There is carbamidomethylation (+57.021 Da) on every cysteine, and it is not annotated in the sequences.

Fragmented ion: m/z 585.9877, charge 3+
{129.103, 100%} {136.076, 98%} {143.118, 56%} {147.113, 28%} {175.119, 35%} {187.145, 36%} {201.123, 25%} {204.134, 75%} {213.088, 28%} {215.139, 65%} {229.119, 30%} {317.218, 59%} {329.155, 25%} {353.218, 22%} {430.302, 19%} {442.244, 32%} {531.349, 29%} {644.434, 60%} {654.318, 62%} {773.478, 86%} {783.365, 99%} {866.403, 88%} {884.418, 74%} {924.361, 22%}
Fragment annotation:
147.11  y1
204.13  y2
317.22  y3
430.30  y4
531.35  y5
644.43  y6
773.48  y7
329.16  b3
442.24  b4
654.32  b6
783.37  b7
884.42  b8
129.10  y1-H2O
866.40  b8-H2O
187.15  internal LT-CO
201.12  internal TV
213.09  internal PD
215.14  internal LT
229.12  internal VE
Ranking: {"N[Deamidated]GRIPDETVELTLIGK": "confident"}
Bond coverage: 12 of 15
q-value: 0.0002
Measured neutral mass: 1754.941 Da
Residues whose order the peaks leave open: N1-R3, P5-D6

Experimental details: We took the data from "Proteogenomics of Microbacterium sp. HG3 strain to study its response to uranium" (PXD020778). The sample is from Microbacterium sp. The sample: strain: HG3. Digest: trypsin. Acquisition instrument: Q Exactive HF.